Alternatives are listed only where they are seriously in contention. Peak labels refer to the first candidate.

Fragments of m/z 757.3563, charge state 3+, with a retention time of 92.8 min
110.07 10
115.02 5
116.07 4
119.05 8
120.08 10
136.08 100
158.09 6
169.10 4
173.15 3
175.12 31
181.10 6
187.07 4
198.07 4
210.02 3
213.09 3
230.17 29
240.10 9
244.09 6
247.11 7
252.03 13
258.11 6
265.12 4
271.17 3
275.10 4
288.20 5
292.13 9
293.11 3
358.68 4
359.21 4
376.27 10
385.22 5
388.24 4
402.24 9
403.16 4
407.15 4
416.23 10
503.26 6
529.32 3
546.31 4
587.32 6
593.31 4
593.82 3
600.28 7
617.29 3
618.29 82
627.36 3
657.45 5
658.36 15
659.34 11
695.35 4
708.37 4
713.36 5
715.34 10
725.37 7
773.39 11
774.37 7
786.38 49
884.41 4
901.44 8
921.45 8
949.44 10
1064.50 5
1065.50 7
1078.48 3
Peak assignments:
ion	m/z
y1	175.12
y2	288.20
y3	402.24
y5	587.32
y6	658.36
y7	773.39
y8	901.44
y9	1064.50
b2	416.23
b3	503.26
b4	618.29
b5	715.34
b6	786.38
b7	949.44
b8	1078.48
y1-NH3	158.09
y2-NH3	271.17
y3-NH3	385.22
b4-H2O	600.28
a2	388.24
a7	921.45
int. PA	169.10
int. DA	187.07
int. DP	213.09
int. QD	244.09
int. Q[Deamidated]Q	258.11
int. YQ[Deamidated]-CO	265.12
int. QY	292.13
int. YQ[Deamidated]	293.11
int. YQD	407.15
Imm-Y	136.08
cleaved tag	230.17
Peptide: [TMT6plex]-GESDPAYQ[Deamidated]QYQDAANNLR 0.80; [TMT6plex]-GESDPAYQQ[Deamidated]YQDAANNLR 0.10
Too few site-determining ions to place the modification firmly.

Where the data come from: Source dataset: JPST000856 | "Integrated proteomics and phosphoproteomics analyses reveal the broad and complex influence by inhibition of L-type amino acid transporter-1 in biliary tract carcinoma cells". Species of origin: Homo sapiens. Conditions of this sample: strain: HuCCT1; material: biliary tract cancer cells; extract: whole proteome. enzyme=trypsin. Spectrometer: Q Exactive.